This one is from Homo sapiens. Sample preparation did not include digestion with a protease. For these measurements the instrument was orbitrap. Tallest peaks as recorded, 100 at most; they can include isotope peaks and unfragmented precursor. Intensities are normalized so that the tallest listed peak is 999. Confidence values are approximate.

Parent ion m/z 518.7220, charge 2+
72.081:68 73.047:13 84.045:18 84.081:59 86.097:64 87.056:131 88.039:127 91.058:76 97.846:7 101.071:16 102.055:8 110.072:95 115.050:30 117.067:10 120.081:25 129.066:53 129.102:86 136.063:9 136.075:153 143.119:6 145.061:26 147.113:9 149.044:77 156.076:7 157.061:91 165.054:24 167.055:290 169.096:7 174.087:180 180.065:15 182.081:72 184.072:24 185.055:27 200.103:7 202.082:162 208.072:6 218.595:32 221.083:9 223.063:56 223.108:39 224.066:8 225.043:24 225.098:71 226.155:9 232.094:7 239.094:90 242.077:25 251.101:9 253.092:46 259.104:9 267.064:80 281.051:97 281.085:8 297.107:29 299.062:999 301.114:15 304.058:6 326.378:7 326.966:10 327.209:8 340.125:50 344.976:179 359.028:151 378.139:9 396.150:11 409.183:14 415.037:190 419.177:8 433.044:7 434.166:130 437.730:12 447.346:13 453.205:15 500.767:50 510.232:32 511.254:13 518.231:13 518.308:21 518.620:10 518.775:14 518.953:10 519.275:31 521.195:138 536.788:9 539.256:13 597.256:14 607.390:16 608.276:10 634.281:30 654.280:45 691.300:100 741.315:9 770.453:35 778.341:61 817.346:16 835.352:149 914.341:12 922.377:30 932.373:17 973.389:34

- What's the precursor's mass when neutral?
  In daltons, 1035.429, from (m/z − 1.00728) × 2.

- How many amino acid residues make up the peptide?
  Peptide length = 10 residues.

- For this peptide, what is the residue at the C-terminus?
  Y (tyrosine).

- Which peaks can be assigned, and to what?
  86.10 [immonium L/I] | 87.06 [a1] | 88.04 [immonium D] | 110.07 [immonium H] | 136.08 [immonium Y] | 174.09 [a2] | 182.08 [y1] | 184.07 [b2-H2O] | 185.06 [b2-NH3] | 202.08 [b2] | 232.09 [internal-SGS] | 242.08 [b3-NH3] | 259.10 [b3] | 297.11 [y2] | 340.13 [internal-SHD] | 409.18 [y8-H2O²⁺] | 419.18 [b9-H2O²⁺] | 434.17 [y3] | 453.21 [internal-LSHD] | 521.20 [y4] | 634.28 [y5] | 691.30 [y6] | 778.34 [y7] | 817.35 [y8-H2O] | 835.35 [y8] | 922.38 [y9]

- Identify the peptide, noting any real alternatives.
  NSGSGLSHDY (99%)

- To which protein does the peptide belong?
  DDB1- and CUL4-associated factor 5 (DCAF5, Q96JK2), residues 395 to 404.

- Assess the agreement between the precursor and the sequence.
  theoretical_mz=518.7202; error=+3.6 ppm.

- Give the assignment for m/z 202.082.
  For m/z 202.082, the assignment is b2: the first 2 residues (NS), charge 1+.